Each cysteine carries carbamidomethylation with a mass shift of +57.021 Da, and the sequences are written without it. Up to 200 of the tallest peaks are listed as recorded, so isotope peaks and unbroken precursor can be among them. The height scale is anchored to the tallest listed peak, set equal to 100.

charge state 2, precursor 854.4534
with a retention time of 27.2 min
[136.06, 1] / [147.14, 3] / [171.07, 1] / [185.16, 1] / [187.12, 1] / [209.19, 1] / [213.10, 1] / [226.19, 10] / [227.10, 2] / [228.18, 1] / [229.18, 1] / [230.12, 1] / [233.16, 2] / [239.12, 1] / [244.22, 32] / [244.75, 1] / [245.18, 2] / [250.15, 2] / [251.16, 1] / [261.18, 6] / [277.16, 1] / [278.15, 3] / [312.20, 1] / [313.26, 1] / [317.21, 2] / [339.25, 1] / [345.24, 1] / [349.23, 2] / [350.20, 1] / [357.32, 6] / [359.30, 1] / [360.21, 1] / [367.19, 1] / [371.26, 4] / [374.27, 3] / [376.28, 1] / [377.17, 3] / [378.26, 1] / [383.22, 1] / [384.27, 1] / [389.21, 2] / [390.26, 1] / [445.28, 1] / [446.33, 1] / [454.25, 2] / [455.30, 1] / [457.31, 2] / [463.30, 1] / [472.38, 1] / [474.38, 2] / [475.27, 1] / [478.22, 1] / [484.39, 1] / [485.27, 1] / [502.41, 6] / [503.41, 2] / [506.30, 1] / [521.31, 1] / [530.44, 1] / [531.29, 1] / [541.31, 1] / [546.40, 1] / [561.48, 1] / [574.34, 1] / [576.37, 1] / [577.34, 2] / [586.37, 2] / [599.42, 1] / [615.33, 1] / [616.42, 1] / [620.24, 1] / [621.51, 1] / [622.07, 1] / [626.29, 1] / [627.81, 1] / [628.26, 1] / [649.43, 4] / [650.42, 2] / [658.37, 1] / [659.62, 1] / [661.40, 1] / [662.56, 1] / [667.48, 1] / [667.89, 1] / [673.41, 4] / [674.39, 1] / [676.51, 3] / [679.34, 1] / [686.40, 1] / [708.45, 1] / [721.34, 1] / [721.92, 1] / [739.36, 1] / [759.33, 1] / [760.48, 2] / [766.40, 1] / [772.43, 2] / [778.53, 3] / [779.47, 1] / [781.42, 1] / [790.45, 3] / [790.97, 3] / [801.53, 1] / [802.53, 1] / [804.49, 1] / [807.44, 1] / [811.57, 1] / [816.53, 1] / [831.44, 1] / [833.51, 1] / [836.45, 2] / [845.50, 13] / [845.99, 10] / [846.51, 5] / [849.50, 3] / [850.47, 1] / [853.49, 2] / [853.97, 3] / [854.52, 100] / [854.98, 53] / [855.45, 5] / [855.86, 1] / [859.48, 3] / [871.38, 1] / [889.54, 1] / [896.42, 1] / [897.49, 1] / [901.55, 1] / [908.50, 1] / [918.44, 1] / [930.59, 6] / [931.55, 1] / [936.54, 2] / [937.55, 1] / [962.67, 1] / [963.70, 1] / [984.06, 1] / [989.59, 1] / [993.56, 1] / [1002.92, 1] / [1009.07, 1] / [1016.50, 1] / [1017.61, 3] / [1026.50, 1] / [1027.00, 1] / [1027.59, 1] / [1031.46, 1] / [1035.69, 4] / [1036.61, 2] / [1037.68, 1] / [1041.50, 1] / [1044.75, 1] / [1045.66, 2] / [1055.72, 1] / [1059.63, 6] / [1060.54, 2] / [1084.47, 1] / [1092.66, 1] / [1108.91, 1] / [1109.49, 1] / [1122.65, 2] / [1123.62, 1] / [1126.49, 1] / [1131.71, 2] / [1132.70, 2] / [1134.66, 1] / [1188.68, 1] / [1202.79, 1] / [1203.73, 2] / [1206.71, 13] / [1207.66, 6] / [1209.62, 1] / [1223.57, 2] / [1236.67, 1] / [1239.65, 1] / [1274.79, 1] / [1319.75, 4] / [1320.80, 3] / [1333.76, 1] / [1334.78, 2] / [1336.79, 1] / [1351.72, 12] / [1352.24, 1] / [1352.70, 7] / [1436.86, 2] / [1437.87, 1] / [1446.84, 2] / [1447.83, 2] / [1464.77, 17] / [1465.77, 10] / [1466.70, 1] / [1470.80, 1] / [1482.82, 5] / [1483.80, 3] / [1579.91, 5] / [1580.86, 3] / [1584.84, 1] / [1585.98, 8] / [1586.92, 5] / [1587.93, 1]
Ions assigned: 147.14 -> y(1) +K, 244.22 -> y(2) +P, 357.32 -> y(3) +I, 472.38 -> y(4) +D, 586.37 -> y(6) +GG, 673.41 -> y(7) +S, 859.48 -> y(9) +SV, 930.59 -> y(10) +A, 1059.63 -> y(11) +E, 1206.71 -> y(12) +F, 1319.75 -> y(13) +I, 1482.82 -> y(14) +Y, 1579.91 -> y(15) +P, 790.45 -> y(15)(2+), 226.19 -> b(2) +KP, 389.21 -> b(3) +Y, 502.41 -> b(4) +I, 649.43 -> b(5) +F, 778.53 -> b(6) +E, 849.50 -> b(7) +A, 936.54 -> b(8) +S, 1035.69 -> b(9) +V, 1122.65 -> b(10) +S, 1236.67 -> b(12) +GG, 1351.72 -> b(13) +D, 676.51 -> b(13)(2+), 1464.77 -> b(14) +I, 1188.68 -> y(12)-18, 209.19 -> b(2)-17, 371.26 -> b(3)-18, 484.39 -> b(4)-18, 485.27 -> b(4)-17, 760.48 -> b(6)-18, 1017.61 -> b(9)-18, 1333.76 -> b(13)-18, 1446.84 -> b(14)-18, 474.38 -> a(4), 845.50 -> p-18(2+), 136.06 -> immonium Y, 503.41 -> b(4) iso1, 674.39 -> y(7) iso1, 779.47 -> b(6) iso1, 850.47 -> b(7) iso1, 931.55 -> y(10) iso1, 937.55 -> b(8) iso1, 1036.61 -> b(9) iso1, 1060.54 -> y(11) iso1, 1123.62 -> b(10) iso1, 1207.66 -> y(12) iso1, 1320.80 -> y(13) iso1, 1447.83 -> b(14)-18 iso1, 1483.80 -> y(14) iso1, 1580.86 -> y(15) iso1
Possible peptides: {"KPYIFEASVSGGDIPK": "99%"}
Calculated mass: 1706.8879 Da; Precursor mass error: +2.5 ppm; Matched intensity: 37%; Cleavages seen: 14 of 15; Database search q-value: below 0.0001; Observed mass: 1706.892 Da; Residues the ladder does not order: none

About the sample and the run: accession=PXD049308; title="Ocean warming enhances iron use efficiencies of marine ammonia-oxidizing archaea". In terms of species, the sample is from Nitrosopumilus maritimus SCM1. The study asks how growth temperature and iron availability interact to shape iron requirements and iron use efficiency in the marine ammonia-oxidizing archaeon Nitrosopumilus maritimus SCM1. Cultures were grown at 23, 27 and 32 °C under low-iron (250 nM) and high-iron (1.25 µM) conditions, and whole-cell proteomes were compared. Conditions of this sample: strain: SCM1; material: whole cells; medium: trace metal clean medium with 1 mM ammonia. Peptides were produced with trypsin as the protease. Mass spectrometer used: Orbitrap Fusion. The fragment scans are low resolution (about ±0.5 m/z).